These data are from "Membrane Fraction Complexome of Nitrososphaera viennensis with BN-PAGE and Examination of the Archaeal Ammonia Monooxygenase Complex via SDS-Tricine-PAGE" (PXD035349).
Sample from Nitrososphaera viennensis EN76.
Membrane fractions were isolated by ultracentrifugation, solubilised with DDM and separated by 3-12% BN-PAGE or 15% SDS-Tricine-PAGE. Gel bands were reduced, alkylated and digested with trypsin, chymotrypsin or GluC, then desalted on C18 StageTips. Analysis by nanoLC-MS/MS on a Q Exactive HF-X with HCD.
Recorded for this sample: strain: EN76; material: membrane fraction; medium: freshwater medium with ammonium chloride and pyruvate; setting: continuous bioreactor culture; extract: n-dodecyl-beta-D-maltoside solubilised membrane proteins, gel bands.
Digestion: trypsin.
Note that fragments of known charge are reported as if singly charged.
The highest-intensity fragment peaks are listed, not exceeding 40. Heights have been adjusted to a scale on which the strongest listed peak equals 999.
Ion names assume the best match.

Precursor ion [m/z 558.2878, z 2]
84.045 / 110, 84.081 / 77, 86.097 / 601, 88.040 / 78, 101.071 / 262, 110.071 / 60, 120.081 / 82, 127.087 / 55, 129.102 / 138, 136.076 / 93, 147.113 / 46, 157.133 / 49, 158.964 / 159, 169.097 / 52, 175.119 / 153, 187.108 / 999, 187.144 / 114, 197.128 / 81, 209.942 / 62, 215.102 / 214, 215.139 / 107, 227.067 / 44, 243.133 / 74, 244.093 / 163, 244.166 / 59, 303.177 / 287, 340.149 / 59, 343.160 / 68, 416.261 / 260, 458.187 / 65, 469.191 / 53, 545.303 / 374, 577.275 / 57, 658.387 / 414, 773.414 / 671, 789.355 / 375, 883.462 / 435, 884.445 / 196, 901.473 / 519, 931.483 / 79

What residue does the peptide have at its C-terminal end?
That is arginine (R).

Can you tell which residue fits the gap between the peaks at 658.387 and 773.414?
Spacing 115.027 -> aspartate (D), residue mass 115.027.

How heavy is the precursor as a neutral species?
The value is 1114.561 Da, the product of (m/z − 1.00728) and 2.

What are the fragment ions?
imm(E-H2O) 84.045
imm(L/I) 86.097
a1 88.040
imm(Q) 101.071
y1 175.119
a2 187.108
b2 215.102
internal LE-CO 215.139
internal LE 243.133
internal QD 244.093
y3 303.177
b3 343.160
y4 416.261
b4 458.187
y5 545.303
y6 658.387
y7 773.414
y8-H2O 883.462
y8-NH3 884.445
y8 901.473

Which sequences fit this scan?
DVQDLEIGAR
Match confidence: very strong
Other possibilities: none found